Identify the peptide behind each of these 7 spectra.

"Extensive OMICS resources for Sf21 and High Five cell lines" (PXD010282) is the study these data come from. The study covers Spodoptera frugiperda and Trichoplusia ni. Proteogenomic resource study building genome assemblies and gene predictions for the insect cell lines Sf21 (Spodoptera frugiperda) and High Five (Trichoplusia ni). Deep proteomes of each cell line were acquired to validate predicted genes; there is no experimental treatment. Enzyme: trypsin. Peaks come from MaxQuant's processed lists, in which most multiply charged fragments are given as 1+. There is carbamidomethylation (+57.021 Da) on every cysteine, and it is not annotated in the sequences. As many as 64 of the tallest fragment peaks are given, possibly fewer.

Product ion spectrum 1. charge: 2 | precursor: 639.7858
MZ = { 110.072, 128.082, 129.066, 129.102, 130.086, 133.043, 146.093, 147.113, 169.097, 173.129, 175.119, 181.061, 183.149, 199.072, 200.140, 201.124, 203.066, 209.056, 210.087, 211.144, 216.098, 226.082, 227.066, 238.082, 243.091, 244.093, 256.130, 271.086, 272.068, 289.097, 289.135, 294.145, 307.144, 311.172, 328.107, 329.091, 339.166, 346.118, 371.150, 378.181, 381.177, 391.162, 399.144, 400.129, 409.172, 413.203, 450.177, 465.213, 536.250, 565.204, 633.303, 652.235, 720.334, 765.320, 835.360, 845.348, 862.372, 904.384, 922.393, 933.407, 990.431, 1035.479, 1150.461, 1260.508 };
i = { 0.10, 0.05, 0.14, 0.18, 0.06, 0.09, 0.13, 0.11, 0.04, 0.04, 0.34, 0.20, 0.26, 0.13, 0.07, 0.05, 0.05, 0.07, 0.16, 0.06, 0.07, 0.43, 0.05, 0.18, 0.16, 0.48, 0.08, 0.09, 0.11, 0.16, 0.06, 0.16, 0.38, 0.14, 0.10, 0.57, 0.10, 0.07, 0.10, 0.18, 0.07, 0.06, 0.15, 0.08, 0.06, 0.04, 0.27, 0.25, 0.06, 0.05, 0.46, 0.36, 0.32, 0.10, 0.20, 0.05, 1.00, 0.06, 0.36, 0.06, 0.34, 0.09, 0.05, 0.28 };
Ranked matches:
- ENLSDSPASACK, probability 99%
Bonds covered: 10 of 11
Fragment annotation: 129.10 = y1-H2O, 130.09 = y1-NH3, 133.04 = immonium C(cam), 147.11 = y1, 216.10 = a2, 226.08 = b2-H2O, 227.07 = b2-NH3, 244.09 = b2, 256.13 = int SPA, 289.14 = y2-H2O, 307.14 = y2, 339.17 = b3-H2O, 378.18 = y3, 465.21 = y4, 536.25 = y5, 633.30 = y6, 720.33 = y7, 835.36 = y8, 904.38 = y9-H2O, 922.39 = y9, 1035.48 = y10

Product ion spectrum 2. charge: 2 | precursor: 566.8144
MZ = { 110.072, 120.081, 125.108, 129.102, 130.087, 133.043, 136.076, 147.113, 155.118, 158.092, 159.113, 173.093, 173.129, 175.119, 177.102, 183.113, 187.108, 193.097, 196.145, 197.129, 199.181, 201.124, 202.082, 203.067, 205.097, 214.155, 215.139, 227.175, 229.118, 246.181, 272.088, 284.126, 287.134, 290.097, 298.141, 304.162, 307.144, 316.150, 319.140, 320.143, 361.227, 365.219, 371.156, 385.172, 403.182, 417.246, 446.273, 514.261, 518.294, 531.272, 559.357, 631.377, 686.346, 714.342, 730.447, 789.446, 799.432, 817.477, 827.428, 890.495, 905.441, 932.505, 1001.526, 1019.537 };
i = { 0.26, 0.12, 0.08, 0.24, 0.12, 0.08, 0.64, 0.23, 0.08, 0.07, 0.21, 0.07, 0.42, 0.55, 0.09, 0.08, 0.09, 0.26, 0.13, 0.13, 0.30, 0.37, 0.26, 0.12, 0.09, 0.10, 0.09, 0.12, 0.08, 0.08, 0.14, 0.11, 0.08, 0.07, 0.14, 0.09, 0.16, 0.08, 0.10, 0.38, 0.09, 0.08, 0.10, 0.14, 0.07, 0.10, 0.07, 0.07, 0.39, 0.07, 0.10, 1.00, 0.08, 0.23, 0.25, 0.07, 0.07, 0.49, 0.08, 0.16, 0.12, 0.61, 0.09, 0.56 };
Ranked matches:
- LSDSVLTIER, probability 99%
Bonds covered: 9 of 9
Fragment annotation: 158.09 = y1-NH3, 159.11 = int SV-CO, 173.13 = a2, 175.12 = y1, 183.11 = b2-H2O, 187.11 = int SV, 197.13 = int LT-H2O, 201.12 = b2, 203.07 = int SD, 215.14 = int LT, 272.09 = int SDS-H2O, 287.13 = y2-NH3, 290.10 = int SDS, 298.14 = b3-H2O, 304.16 = y2, 316.15 = b3, 385.17 = b4-H2O, 403.18 = b4, 417.25 = y3, 518.29 = y4, 631.38 = y5, 730.45 = y6, 817.48 = y7, 932.51 = y8, 1001.53 = y9-H2O, 1019.54 = y9

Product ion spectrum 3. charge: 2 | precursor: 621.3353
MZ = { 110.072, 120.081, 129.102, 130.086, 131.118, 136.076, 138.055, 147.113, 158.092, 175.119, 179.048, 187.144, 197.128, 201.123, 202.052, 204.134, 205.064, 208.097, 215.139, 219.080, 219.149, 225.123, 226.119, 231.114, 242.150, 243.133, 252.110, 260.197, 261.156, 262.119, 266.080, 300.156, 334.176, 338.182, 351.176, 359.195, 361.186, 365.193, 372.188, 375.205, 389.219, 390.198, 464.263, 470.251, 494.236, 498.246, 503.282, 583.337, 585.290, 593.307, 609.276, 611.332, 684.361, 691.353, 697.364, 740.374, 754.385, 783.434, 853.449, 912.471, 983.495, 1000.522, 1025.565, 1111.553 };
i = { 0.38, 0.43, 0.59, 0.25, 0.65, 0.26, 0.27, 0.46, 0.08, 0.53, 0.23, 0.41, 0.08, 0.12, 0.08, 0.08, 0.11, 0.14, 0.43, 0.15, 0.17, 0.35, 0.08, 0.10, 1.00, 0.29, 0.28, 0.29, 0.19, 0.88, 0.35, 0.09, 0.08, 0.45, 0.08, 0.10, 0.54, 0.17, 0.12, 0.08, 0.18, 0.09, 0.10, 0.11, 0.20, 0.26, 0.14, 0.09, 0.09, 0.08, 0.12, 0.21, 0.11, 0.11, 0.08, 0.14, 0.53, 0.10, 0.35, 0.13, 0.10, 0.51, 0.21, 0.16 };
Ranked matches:
- IQFVGGHIENK, probability 99%
Bonds covered: 8 of 10
Fragment annotation: 110.07 = immonium H, 120.08 = immonium F, 129.10 = y1-H2O, 130.09 = y1-NH3, 147.11 = y1, 225.12 = b2-NH3, 242.15 = b2, 252.11 = int GGH, 261.16 = y2, 351.18 = int VGGH, 361.19 = int FVGG, 365.19 = int GGHI, 372.19 = b3-NH3, 375.21 = int QFV, 389.22 = b3, 390.20 = y3, 494.24 = int HIEN, 503.28 = y4, 697.36 = y6, 754.39 = y7, 853.45 = y8, 983.50 = y9-NH3, 1000.52 = y9, 1111.55 = y10-NH3

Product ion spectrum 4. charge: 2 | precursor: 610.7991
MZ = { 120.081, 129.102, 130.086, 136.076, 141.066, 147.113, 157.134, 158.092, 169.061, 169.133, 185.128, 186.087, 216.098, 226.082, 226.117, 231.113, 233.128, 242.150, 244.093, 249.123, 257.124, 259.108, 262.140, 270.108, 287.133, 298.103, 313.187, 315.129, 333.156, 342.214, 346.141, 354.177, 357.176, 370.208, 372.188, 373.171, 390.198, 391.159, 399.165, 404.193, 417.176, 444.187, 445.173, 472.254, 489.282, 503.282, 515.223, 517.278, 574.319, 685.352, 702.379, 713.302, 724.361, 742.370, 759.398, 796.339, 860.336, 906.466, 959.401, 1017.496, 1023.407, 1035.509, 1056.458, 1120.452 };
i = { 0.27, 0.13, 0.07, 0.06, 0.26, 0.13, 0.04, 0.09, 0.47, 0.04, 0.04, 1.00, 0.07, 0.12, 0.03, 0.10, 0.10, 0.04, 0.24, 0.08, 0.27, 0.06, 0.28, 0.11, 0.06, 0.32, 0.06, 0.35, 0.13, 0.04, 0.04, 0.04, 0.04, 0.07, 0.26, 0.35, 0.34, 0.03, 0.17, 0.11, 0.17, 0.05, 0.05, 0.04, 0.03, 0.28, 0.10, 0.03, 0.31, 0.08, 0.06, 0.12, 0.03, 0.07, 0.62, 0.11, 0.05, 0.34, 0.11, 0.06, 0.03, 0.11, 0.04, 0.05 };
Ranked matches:
- ANEFGQAIQDK, probability 99%
Bonds covered: 9 of 10
Fragment annotation: 120.08 = immonium F, 129.10 = y1-H2O, 130.09 = y1-NH3, 147.11 = y1, 157.13 = int AI-CO, 158.09 = a2, 169.06 = b2-NH3, 185.13 = int AI, 186.09 = b2, 216.10 = int NE-CO, 226.08 = int NE-H2O, 242.15 = int IQ, 244.09 = int NE, 257.12 = int GQA, 262.14 = y2, 287.13 = a3, 298.10 = b3-NH3, 313.19 = int QAI, 315.13 = b3, 333.16 = int FGQ, 357.18 = int IQD, 370.21 = int GQAI, 372.19 = y3-H2O, 373.17 = y3-NH3, 390.20 = y3, 391.16 = int NEF, 404.19 = int FGQA, 444.19 = b4-H2O, 445.17 = b4-NH3, 503.28 = y4, 574.32 = y5, 685.35 = y6-NH3, 702.38 = y6, 742.37 = y7-NH3, 759.40 = y7, 906.47 = y8, 1017.50 = y9-H2O, 1035.51 = y9

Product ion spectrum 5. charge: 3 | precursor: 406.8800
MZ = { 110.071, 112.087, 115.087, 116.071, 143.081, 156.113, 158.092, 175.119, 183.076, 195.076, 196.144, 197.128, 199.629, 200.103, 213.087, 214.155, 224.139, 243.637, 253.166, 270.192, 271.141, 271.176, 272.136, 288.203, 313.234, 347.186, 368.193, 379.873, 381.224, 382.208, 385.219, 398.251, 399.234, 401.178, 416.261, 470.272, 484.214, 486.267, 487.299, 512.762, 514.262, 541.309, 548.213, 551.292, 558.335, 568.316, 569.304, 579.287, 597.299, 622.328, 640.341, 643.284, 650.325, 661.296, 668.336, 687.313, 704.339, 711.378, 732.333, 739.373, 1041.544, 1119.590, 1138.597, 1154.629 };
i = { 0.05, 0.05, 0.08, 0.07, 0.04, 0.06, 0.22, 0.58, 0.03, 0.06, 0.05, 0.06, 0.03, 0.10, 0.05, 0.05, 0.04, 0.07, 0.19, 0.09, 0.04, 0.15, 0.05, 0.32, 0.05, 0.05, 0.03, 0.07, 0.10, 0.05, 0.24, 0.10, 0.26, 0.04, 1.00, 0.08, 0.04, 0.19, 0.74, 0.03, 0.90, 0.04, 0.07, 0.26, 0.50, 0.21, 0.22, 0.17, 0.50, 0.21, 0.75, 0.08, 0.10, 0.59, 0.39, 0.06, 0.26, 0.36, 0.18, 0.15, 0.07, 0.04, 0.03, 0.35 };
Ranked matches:
- LRDEM[Oxidation]AAQLR, probability 99%
Bonds covered: 8 of 9
Fragment annotation: 112.09 = immonium R-NH3, 115.09 = int AA-CO, 143.08 = int AA, 158.09 = y1-NH3, 175.12 = y1, 200.10 = int AQ, 253.17 = b2-NH3, 270.19 = b2, 271.14 = int AAQ, 271.18 = y2-NH3, 272.14 = int RD, 288.20 = y2, 368.19 = b3-NH3, 385.22 = b3, 398.25 = y3-H2O, 399.23 = y3-NH3, 401.18 = int RDE, 416.26 = y3, 470.27 = y4-NH3, 486.27 = a4, 487.30 = y4, 514.26 = b4, 541.31 = y5-NH3, 548.21 = int RDEM[Oxidation], 558.34 = y5, 597.30 = b5-CH4SO, 643.28 = b5-H2O, 661.30 = b5, 668.34 = b6-CH4SO, 704.34 = a6, 732.33 = b6, 739.37 = b7-CH4SO, 1041.54 = y9-CH4SO

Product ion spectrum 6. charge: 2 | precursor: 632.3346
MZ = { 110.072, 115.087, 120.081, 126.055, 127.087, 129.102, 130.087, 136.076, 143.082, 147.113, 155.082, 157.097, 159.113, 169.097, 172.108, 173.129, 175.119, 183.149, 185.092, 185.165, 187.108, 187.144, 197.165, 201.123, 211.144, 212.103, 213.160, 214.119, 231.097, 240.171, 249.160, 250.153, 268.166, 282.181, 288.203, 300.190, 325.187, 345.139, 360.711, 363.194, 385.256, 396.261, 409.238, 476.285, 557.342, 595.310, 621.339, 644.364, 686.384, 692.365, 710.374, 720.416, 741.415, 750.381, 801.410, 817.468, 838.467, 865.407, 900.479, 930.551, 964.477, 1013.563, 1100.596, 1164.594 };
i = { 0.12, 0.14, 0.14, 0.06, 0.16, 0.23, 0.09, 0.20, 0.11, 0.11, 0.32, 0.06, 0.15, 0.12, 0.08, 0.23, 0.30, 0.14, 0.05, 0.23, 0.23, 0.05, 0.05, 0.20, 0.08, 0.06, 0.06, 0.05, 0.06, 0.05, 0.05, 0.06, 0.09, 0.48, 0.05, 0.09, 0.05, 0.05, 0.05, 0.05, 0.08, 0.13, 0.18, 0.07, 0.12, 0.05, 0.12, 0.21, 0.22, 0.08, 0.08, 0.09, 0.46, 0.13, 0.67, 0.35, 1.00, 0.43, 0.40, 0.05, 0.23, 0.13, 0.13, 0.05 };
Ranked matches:
- VSLVDESM[Oxidation]VIR, probability 99%
Bonds covered: 8 of 10
Fragment annotation: 159.11 = a2, 169.10 = b2-H2O, 175.12 = y1, 187.11 = b2, 282.18 = b3-H2O, 288.20 = y2, 300.19 = b3, 557.34 = y5-CH4SO, 621.34 = y5, 686.38 = y6-CH4SO, 750.38 = y6, 801.41 = y7-CH4SO, 865.41 = y7, 900.48 = y8-CH4SO, 964.48 = y8, 1013.56 = y9-CH4SO, 1100.60 = y10-CH4SO, 1164.59 = y10

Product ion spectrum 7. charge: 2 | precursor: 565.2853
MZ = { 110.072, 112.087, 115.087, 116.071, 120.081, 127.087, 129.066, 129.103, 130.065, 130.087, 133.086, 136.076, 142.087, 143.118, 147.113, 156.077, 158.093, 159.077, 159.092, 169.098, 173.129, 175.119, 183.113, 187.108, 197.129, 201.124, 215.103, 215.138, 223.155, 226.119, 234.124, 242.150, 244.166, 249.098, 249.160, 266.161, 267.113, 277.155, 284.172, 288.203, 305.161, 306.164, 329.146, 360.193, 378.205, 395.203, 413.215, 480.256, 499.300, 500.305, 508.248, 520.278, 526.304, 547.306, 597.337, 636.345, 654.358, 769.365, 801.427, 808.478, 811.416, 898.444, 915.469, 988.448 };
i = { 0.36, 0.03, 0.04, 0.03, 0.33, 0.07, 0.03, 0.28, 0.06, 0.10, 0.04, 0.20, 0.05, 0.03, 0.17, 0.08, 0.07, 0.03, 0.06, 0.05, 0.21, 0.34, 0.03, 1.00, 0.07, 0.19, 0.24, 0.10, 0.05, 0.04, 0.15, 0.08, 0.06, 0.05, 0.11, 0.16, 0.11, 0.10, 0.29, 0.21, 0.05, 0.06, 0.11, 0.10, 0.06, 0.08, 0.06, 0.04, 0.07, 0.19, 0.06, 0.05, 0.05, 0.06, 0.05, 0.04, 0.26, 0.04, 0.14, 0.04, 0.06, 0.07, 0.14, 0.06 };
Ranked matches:
- DVNFGALEHK, probability 99%
Bonds covered: 8 of 9
Fragment annotation: 110.07 = immonium H, 120.08 = immonium F, 129.07 = int GA, 129.10 = y1-H2O, 130.09 = y1-NH3, 147.11 = y1, 187.11 = a2, 215.10 = b2, 242.15 = int GAL, 266.16 = y2-H2O, 284.17 = y2, 329.15 = b3, 395.20 = y3-H2O, 413.22 = y3, 526.30 = y4, 597.34 = y5, 636.35 = y6-H2O, 654.36 = y6, 801.43 = y7, 898.44 = y8-NH3, 915.47 = y8